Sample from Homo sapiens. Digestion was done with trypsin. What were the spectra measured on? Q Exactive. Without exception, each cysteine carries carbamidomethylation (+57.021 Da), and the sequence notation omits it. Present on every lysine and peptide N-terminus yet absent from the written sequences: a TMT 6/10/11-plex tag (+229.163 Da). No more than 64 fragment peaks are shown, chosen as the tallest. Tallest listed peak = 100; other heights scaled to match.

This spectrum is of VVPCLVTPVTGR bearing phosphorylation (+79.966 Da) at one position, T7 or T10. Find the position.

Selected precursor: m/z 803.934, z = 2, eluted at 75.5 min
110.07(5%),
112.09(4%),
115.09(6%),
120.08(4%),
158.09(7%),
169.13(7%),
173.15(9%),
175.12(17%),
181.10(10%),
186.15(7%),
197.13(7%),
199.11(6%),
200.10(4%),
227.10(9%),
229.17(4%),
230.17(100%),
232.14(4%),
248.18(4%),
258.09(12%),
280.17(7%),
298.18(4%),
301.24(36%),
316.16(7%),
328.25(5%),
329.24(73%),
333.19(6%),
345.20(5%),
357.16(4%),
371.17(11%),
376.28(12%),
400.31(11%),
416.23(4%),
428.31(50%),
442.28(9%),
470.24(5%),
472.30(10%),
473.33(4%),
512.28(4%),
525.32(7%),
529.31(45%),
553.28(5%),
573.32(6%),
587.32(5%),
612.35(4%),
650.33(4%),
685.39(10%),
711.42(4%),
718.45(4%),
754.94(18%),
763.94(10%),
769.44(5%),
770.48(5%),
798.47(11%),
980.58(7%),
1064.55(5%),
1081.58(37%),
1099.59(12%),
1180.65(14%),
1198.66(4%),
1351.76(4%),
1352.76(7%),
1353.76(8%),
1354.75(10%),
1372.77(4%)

Site assignment: T7 (VVPCLVT(ph)PVTGR). Localization to T7 is in line with y3 at 333.19 and y5 at 529.31; localization to T10 is not.

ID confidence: confident
Explained peaks:
175.12 y1
232.14 y2
333.19 y3
529.31 y5
329.24 b1
428.31 b2
685.39 b4
798.47 b5
158.09 y1-17
316.16 y3-17
512.28 y5-17
612.35 y6-98
711.42 y7-98
1081.58 y10-98
1180.65 y11-98
980.58 b7-98
301.24 a1
400.31 a2
770.48 a5
754.94 prec-98^2+
169.13 VP-28 internal
197.13 VP internal
258.09 PC internal
280.17 PVT-18 internal
298.18 PVT internal
357.16 VPC internal
371.17 PCL internal
470.24 VPCL internal
112.09 imm(R-17)
230.17 cleaved tag